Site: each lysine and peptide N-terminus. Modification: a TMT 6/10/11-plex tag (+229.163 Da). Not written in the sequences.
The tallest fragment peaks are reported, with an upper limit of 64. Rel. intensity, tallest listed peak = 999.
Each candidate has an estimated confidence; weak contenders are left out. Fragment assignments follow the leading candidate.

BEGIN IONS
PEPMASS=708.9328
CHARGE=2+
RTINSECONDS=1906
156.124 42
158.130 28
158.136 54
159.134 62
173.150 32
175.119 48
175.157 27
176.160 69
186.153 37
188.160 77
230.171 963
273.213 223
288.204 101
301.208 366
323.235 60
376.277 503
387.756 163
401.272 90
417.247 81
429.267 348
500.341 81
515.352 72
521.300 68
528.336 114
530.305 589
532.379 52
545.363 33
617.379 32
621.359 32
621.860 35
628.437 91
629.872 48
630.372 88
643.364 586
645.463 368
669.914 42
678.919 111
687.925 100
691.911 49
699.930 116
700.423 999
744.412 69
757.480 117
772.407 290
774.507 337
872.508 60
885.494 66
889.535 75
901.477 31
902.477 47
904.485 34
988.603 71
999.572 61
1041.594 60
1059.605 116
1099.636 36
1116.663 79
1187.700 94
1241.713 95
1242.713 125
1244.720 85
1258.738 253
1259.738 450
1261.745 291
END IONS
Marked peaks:
230.171: tag ion
273.213: a1
301.208: b1
376.277: y1
387.756: y4++
401.272: a2
429.267: b2
500.341: a3
515.352: y2-NH3
521.300: b7++
528.336: b3
532.379: y2
628.437: y3-NH3
643.364: b4
645.463: y3
699.930: parent-H2O++
700.423: parent-NH3++
744.412: a5
757.480: y4-NH3
772.407: b5
774.507: y4
872.508: y5-NH3
885.494: b6
889.535: y5
988.603: y6
1041.594: b7
1099.636: y7-NH3
1116.663: y7
First choice: AQVDEIRK
Estimated confidence: 99%
Theoretical neutral mass: 1415.8502 Da; Mass error: +0.6 ppm; Explained intensity: 64%; Protein match: Serine hydroxymethyltransferase (Shmt, Q9W457); Species: Drosophila melanogaster; Measured neutral mass: 1415.851 Da

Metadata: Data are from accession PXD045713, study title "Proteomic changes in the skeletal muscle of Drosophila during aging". Source species: Drosophila melanogaster. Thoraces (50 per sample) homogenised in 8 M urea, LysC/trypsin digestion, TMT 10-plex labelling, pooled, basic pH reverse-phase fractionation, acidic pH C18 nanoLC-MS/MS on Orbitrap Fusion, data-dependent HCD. Digested with trypsin. Precursors were fragmented using HCD; instrument: Orbitrap Fusion.